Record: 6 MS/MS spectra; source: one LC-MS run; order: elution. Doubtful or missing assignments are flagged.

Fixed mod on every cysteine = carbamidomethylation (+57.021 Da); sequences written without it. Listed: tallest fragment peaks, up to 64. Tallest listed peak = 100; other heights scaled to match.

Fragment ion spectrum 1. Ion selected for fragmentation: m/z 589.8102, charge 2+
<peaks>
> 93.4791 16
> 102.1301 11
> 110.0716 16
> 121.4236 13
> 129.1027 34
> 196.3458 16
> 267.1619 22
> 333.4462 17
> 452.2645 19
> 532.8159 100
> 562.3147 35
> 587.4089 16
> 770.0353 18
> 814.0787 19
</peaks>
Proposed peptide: no reliable match

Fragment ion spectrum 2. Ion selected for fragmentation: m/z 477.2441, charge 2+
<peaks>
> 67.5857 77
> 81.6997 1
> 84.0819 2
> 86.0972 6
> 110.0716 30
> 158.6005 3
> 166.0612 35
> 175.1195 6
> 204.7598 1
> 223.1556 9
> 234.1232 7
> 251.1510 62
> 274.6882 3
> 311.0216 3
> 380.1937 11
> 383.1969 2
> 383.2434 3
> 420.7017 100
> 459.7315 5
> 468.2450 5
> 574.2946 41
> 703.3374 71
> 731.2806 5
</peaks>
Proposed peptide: LHEAEQAR (0.80)
Fragment matches: 175.1195: y1, 574.2946: y5, 703.3374: y6, 420.7017: y7^2, 251.1510: b2, 380.1937: b3, 223.1556: a2, 86.0972: Imm-L/I, 110.0716: Imm-H

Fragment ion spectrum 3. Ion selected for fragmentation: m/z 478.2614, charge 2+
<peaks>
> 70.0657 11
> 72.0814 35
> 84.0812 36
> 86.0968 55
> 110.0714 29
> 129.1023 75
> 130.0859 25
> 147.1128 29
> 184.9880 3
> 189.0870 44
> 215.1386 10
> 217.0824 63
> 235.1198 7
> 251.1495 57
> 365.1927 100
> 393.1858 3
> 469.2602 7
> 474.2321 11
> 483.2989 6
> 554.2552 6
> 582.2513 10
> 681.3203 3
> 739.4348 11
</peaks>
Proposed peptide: SEIDHVKK (0.70)
Fragment matches: 147.1128: y1, 217.0824: b2, 582.2513: b5, 681.3203: b6, 129.1023: y1-H2O, 130.0859: y1-NH3, 189.0870: a2, 554.2552: a5, 469.2602: precursor-H2O^2, 72.0814: Imm-V, 84.0812: Imm-K-NH3, 86.0968: Imm-L/I, 110.0714: Imm-H

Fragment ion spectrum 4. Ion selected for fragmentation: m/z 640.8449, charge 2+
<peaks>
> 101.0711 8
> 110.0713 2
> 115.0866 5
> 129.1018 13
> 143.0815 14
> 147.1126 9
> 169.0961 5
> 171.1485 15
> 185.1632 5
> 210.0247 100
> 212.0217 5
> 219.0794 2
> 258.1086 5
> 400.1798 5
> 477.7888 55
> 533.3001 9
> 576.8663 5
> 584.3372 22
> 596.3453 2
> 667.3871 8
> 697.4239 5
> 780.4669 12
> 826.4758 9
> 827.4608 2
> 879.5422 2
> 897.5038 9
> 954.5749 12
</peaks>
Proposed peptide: ASGPAAELPGSPVK (0.90)
Molecular formula: C56H93N15O19 | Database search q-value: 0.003 | Protein: DNA 3'-5' helicase (PP_2565, Q88JT2) | Residues: 647-660
Fragment matches: 147.1126: y1, 584.3372: y6, 697.4239: y7, 897.5038: y9, 533.3001: y11^2, 129.1018: y1-H2O
Probably mixed in: AAEQVIAHLAQK, charge 2, m/z 639.86; its peaks: 143.0815: b2, 400.1798: b4, 667.3871: y6, 780.4669: y7, 879.5422: y8

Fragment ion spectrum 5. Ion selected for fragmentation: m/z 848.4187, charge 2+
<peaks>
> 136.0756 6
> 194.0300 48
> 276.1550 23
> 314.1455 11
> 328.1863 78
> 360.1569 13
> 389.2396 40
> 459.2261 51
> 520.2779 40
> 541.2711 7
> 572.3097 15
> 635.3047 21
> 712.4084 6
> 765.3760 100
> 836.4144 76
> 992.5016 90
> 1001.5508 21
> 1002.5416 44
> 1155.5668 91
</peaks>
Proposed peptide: ANQNLYGVAPYQETK (0.90)
Molecular formula: C75H114N20O25 | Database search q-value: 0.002 | Protein: RNA polymerase-binding transcription factor DksA (dksA, Q88DX5) | Residues: 9-23
Fragment matches: 765.3760: y6, 836.4144: y7, 992.5016: y9, 1155.5668: y10, 314.1455: b3, 541.2711: b5, 136.0756: Imm-Y

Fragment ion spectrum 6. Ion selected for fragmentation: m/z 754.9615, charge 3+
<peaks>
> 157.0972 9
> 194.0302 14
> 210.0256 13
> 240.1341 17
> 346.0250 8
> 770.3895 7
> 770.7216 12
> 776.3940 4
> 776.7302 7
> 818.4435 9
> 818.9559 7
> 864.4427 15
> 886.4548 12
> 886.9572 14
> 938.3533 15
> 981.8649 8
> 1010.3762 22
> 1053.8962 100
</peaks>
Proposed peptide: none found

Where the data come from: Origin (species): Pseudomonas putida KT2440. Recorded for this sample: strain: PaW85 (KT2440 isogenic); material: whole cells; genotype: truA deletion; medium: M9 glucose + casamino acids; time: mid-log phase. Digestion of the proteins employed trypsin. The instrument was LTQ Orbitrap XL.